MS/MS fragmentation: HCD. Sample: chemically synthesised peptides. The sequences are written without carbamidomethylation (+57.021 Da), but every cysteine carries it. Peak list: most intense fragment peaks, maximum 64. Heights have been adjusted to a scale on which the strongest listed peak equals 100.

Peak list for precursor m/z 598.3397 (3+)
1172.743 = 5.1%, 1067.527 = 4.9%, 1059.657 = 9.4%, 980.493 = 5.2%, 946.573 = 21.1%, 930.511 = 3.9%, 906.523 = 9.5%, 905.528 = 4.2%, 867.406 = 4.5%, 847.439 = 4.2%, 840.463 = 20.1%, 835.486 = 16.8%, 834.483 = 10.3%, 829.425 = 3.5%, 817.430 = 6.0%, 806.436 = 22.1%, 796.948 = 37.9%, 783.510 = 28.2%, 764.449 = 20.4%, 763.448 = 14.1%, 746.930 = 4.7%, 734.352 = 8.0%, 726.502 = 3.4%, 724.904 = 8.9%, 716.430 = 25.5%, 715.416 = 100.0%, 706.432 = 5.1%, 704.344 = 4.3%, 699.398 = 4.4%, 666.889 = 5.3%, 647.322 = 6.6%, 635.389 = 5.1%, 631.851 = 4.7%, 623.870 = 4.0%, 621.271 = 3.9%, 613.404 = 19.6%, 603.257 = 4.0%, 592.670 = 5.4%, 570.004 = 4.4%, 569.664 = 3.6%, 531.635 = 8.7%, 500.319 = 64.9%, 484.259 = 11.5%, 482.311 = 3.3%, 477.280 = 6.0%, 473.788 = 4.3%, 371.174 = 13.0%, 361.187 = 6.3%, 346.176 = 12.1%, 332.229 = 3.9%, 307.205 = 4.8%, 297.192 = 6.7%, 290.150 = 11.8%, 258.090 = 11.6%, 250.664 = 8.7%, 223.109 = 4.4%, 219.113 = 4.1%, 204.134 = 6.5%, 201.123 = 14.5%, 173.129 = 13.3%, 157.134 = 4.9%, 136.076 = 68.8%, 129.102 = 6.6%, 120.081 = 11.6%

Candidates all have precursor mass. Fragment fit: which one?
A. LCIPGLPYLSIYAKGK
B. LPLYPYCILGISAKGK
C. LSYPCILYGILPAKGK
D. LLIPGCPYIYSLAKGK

C, i.e. LSYPCILYGILPAKGK.

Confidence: very strong
What each peak is: {"715.42": "y13++", "136.08": "immonium Y", "500.32": "y5", "796.95": "y14++", "783.51": "y8", "946.57": "y9", "840.46": "y15++", "613.40": "y6", "201.12": "b2", "173.13": "a2", "371.17": "internal-PCI", "346.18": "b3-H2O", "258.09": "internal-PC", "484.26": "internal-PCIL", "1059.66": "y10", "250.66": "y5++", "531.64": "y14+++", "734.35": "b6", "297.19": "internal-PAK", "647.32": "internal-PCILY", "129.10": "y1-H2O", "204.13": "y2", "477.28": "y13+++", "592.67": "precursor-NH3+++", "666.89": "y12++", "1172.74": "y11", "1067.53": "b9", "307.21": "y6++", "473.79": "y9++", "704.34": "internal-PCILYG", "847.44": "b7", "603.26": "b5-H2O", "332.23": "y3", "621.27": "b5", "829.43": "b7-H2O"}